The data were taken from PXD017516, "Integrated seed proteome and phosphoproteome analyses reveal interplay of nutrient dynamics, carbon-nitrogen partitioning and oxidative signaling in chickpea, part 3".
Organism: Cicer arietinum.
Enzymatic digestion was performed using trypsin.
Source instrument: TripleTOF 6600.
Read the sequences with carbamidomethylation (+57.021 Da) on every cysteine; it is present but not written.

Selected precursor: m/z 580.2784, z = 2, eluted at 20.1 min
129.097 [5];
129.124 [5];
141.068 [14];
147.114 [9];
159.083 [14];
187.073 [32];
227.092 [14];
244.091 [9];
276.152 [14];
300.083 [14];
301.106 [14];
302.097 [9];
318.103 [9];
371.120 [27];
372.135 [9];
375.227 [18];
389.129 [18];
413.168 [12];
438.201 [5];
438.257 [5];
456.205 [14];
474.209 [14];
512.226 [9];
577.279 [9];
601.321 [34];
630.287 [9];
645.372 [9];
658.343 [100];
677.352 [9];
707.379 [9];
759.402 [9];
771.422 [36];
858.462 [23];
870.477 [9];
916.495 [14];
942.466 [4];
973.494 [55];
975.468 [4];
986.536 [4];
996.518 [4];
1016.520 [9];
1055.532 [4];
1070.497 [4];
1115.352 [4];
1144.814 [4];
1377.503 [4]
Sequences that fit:
1. ADDSIGPEVEK | high
Modifications: none | Elemental formula: C48H78N12O21 | Calculated monoisotopic mass: 1158.5404 Da | Share of listed intensity explained: 58% | Backbone bonds with an ion: 8 of 10 | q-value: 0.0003 | Precursor neutral mass: 1158.542 Da | Residues the ladder does not order: A1-D2, P7-E8
Peaks accounted for:
- y1, 147.114
- b2, 187.073
- y2, 276.152
- b3, 302.097
- b4-H2O, 371.120
- y3, 375.227
- b4, 389.129
- y5, 601.321
- y6, 658.343
- y7, 771.422
- y8, 858.462
- y9, 973.494
- y10-H2O, 1070.497